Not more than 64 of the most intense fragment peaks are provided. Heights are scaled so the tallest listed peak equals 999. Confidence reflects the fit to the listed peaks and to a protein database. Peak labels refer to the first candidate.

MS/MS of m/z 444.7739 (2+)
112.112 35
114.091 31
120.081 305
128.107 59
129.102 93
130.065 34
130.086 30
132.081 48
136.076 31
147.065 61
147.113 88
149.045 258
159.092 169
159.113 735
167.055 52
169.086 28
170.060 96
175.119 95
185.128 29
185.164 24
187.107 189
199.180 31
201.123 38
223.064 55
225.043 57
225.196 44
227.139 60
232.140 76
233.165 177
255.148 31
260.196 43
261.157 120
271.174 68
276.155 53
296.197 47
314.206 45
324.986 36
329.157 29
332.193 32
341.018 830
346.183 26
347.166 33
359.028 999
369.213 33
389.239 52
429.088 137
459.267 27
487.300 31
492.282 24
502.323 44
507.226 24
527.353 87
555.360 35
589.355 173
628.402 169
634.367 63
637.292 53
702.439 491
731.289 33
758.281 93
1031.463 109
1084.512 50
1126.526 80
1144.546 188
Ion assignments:
y1-H2O	129.102
y1-NH3	130.086
y1	147.113
a2	159.113
b2	187.107
y2	276.155
int LSL-H2O	296.197
int LSL	314.206
b4-H2O	369.213
y3	389.239
y4	502.323
y5	589.355
y6	702.439
Putative peptide: SVLSLLEK
ID confidence: confident
Mods: none
Molecular formula: C40H73N9O13
Calculated monoisotopic mass: 887.5328 Da
Bonds covered: 6 of 7
Residues the ladder does not order: S1-V2

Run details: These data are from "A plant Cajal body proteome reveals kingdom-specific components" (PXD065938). organism=Nicotiana benthamiana. The study isolates plant Cajal bodies from Nicotiana benthamiana leaves by fluorescence-activated nuclei and particle sorting of coilin-GFP-labelled particles and profiles them by label-free proteomics against nuclear input and negative-control samples. TurboID proximity labelling with Cajal body proteins as baits, against free TurboID, complements the isolated proteome. The deposited runs are search-engine peak list partitions, each pooling spectra from all samples of one experiment. The sample: material: leaf nuclear fractions and isolated Cajal bodies; extract: fluorescence-activated sorted nuclei and particles, crosslink reversed; method: label-free, Orbitrap Exploris 480, top20 HCD; pooled peak list. Protease: trypsin. Multiply charged fragments may be listed at their singly charged m/z, since the data were charge-deconvoluted.